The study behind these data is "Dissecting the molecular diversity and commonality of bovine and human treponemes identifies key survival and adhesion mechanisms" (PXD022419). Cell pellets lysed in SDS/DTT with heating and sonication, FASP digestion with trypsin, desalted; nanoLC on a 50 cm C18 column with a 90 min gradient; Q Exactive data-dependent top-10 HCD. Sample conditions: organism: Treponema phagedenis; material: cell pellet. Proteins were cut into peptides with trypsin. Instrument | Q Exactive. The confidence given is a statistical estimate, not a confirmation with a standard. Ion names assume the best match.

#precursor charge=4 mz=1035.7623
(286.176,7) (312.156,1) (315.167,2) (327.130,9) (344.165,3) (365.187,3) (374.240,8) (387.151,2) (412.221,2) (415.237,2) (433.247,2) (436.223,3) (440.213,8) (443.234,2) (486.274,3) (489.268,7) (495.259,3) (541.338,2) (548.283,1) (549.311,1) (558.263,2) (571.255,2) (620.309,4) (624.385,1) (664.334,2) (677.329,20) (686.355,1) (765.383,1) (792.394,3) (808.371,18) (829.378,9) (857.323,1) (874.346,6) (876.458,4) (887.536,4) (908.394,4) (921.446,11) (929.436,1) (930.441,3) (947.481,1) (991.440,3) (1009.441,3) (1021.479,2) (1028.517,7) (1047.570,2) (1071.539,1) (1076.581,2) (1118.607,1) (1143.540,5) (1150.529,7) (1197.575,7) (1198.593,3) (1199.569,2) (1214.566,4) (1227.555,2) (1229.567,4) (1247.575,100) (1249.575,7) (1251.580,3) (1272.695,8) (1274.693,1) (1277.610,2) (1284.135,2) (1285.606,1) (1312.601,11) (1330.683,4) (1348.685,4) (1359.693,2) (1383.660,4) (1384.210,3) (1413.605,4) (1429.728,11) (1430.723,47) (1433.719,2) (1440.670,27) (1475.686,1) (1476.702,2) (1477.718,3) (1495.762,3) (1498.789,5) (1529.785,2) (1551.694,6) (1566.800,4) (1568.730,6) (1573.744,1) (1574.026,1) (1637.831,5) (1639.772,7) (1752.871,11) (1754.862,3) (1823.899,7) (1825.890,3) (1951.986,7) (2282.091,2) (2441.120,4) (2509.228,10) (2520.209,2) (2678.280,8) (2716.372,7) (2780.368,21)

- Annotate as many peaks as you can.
  1247.58: y(12), 2780.37: b(26), 677.33: y(7), 808.37: y(8), 1752.87: b(16), 921.45: y(9), 2509.23: b(23), 327.13: int PDN, 374.24: y(4), 440.21: int IPDN, 1951.99: b(18), 1823.90: b(17), 1150.53: y(11), 489.27: y(5), 2716.37: b(26)-64, 1637.83: b(15), 887.54: b(8), 1330.68: b(12)-18, 620.31: y(6), 1229.57: y(12)-18, 1566.80: b(14), 1348.69: b(12), 344.17: int PVM[Oxidation], 1495.76: b(13), 1477.72: y(14)+2i, 443.23: int PVM[Oxidation]V, 1047.57: b(9), 387.15: int DGVD, 315.17: int DAK, 558.26: int PVM[Oxidation]VD, 412.22: int DAKP, 571.26: int PDNLM, 1476.70: y(14)+i, 548.28: int PVDHV, 1118.61: b(10), 312.16: int PVD, 1475.69: y(14)

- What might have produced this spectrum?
  IILPVDHVC[Carbamidomethyl]AETFAADAKPVM[Oxidation]VDGVDIPDNLMGMDVGAK
Confidence: 99%

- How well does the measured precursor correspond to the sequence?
  Calculated m/z: 1035.7595; error: +2.7 ppm.

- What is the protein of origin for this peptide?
  Phosphoglycerate kinase (pgk, A0A0B7GTT2, Treponema phagedenis), residues 283 to 321.

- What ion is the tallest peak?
  m/z 1247.575: y(12), the last 12 residues (PDNLMGMDVGAK), charge 1+.